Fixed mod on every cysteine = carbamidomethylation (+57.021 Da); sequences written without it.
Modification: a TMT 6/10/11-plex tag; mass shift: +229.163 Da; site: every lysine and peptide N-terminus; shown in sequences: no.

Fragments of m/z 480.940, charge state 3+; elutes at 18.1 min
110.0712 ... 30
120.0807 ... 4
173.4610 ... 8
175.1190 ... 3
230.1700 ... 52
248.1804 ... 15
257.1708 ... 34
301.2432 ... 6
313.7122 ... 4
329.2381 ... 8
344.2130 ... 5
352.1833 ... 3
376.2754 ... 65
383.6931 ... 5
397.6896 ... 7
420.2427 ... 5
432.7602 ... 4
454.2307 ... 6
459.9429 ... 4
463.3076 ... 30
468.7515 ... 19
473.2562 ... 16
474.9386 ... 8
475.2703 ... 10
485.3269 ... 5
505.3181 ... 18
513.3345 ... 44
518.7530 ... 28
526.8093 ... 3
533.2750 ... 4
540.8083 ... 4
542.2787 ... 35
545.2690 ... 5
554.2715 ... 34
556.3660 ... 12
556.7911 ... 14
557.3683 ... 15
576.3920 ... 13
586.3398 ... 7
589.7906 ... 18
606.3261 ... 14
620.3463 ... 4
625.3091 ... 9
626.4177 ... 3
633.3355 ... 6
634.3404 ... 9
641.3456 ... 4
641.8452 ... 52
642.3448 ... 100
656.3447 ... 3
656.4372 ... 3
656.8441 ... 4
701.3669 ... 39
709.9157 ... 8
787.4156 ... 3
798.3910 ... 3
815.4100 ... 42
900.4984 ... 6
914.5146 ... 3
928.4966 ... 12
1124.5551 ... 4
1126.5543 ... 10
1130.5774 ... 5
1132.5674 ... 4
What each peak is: 376.2754 is y1+ +K, 513.3345 is y2+ +H, 257.1708 is y2++, 626.4177 is y3+ +L, 313.7122 is y3++, 344.2130 is b1+ +N, 473.2562 is b2+ +E, 586.3398 is b3+ +L, 701.3669 is b4+ +D, 815.4100 is b5+ +N, 928.4966 is b6+ +L, 533.2750 is b7++ +H, 787.4156 is a5+, 900.4984 is a6+, 474.9386 is precursor-H2O+++, 475.2703 is precursor-NH3+++, 110.0712 is immonium H, 230.1700 is tag ion
Likeliest peptide: NELDNLHK
Match confidence: 0.90
Other contenders: -
Mods: only the fixed ones | Elemental formula: C57[13C]8H107N15[15N]2O19 | Monoisotopic mass: 1439.8138 Da | Share of listed intensity explained: 40% | Bonds covered: 7 of 7 | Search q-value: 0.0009 | Species: Homo sapiens | Observed mass: 1439.798 Da | Order not shown by the fragments: none

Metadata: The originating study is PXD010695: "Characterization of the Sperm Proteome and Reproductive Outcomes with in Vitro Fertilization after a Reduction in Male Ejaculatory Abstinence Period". Biological source: Homo sapiens. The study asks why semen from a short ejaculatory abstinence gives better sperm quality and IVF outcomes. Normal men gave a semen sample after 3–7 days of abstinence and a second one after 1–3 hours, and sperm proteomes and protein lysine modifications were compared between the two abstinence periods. Sample details: material: sperm from semen; clinical group: normal. The proteins underwent trypsin digestion. Run on Orbitrap Fusion, fragmented with HCD.